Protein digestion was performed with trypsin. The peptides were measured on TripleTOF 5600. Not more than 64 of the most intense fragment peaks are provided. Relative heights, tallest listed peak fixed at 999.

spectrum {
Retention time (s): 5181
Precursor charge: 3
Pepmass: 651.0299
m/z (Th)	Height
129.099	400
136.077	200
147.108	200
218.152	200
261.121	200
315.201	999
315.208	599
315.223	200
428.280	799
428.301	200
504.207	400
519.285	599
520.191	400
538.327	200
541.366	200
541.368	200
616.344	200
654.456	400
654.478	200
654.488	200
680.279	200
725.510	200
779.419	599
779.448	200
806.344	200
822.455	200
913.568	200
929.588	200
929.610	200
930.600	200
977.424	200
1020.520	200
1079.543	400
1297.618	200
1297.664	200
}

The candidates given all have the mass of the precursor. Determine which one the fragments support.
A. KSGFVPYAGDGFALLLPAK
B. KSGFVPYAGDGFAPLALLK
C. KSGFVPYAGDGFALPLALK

Option: A; peptide: KSGFVPYAGDGFALLLPAK. The counts of b and y ions that match are 10 for A, 6 for B and 7 for C.

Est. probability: 0.99
Interpreted peaks: [(136.077, "imm. Y"), (218.152, "y2"), (261.121, "int PY"), (315.201, "y3"), (428.280, "y4"), (504.207, "int PYAGD"), (519.285, "b5"), (541.368, "y5"), (616.344, "b6"), (654.456, "y6"), (779.419, "b7"), (929.588, "y9"), (1297.618, "b13")]